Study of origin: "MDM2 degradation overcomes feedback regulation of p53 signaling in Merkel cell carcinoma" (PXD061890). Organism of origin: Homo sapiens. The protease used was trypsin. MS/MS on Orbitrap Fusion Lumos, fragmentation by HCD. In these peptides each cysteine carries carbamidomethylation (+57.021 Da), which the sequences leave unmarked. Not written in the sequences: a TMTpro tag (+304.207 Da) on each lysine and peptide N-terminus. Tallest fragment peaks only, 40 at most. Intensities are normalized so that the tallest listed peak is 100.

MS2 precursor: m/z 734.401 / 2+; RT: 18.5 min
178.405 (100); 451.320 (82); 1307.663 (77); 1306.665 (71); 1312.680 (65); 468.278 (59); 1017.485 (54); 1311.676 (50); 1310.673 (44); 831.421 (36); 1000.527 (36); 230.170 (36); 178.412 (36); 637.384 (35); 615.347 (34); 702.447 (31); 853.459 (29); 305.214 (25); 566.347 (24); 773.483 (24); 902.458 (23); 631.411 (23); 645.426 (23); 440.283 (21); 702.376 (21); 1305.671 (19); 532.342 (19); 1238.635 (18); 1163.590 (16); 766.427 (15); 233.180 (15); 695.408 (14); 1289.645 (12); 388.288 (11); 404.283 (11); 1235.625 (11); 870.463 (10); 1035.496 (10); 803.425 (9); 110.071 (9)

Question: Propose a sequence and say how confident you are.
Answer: YFSEADK - 0.99

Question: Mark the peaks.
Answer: y1 (451.320) | b1 (468.278) | b6 (1017.485) | b4 (831.421) | y6 (1000.527) | y3 (637.384) | b2 (615.347) | y5 (853.459) | intact tag (305.214) | y2 (566.347) | b5 (902.458) | a1 (440.283) | b3 (702.376) | y4 (766.427) | a4 (803.425)

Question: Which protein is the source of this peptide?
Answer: Inosine-5'-monophosphate dehydrogenase 2 (IMPDH2, P12268), residues 430 to 436.

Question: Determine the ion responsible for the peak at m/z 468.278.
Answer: That's b1 at m/z 468.278, in other words the first residue (Y), charge 1+.

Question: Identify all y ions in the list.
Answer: y1, y2, y3, y4, y5 and y6.